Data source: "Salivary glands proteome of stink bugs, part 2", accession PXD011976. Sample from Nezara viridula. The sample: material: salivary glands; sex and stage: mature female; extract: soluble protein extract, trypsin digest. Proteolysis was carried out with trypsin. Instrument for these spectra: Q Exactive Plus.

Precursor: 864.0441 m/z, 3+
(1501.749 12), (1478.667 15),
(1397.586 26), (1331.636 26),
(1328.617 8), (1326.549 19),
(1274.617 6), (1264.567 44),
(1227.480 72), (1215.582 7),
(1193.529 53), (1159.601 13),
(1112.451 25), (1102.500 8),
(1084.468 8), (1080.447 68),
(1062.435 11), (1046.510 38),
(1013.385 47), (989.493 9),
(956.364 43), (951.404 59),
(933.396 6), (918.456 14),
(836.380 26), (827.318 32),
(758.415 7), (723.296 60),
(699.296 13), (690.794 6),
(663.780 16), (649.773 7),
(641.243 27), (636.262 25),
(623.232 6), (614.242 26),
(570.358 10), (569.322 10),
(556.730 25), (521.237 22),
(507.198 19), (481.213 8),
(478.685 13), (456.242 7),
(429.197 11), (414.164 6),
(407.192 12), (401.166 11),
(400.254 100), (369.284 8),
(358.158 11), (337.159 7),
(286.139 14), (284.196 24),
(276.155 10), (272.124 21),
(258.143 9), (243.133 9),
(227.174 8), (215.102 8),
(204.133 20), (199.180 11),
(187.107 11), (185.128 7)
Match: HAQGSC[+57.0215]WEGVDVALEDISDNMEK
Confidence in the match: near certain
Could also be: n/a
PTMs: carbamidomethylation on C6
Chemical formula: C107H164N30O41S2
Mass error: -0.3 ppm
Intensity explained: 72%
Peak identities: 185.128 -> internal AL, 187.107 -> internal VD-CO, 215.102 -> internal VD, 243.133 -> internal LE, 258.143 -> y2-H2O, 272.124 -> internal GVD, 276.155 -> y2, 286.139 -> internal EGV, 337.159 -> b3, 358.158 -> internal LED, 401.166 -> internal EGVD, 407.192 -> y3, 414.164 -> b7++, 429.197 -> internal ALED, 478.685 -> b8++, 481.213 -> b5, 507.198 -> b9++, 521.237 -> y4, 556.730 -> b10++, 614.242 -> b11++, 623.232 -> b6-H2O, 636.262 -> y5, 641.243 -> b6, 663.780 -> b12++, 699.296 -> b13++, 723.296 -> y6, 827.318 -> b7, 836.380 -> y7, 933.396 -> y8-H2O, 951.404 -> y8, 956.364 -> b8, 1013.385 -> b9, 1062.435 -> y9-H2O, 1080.447 -> y9, 1112.451 -> b10, 1193.529 -> y10, 1227.480 -> b11, 1264.567 -> y11, 1326.549 -> b12, 1397.586 -> b13, 1478.667 -> y13
Likely interfering peptide: ILGLGDLGAC[+57.0215]GMGIPVGK, 2+, precursor 864.46. Ions: 204.133 -> y2, 227.174 -> b2, 284.196 -> b3, 400.254 -> y4, 570.358 -> y6, 758.415 -> y8, 918.456 -> y9, 989.493 -> y10, 1046.510 -> y11, 1215.582 -> b13, 1274.617 -> y13, 1331.636 -> y14, 1501.749 -> y16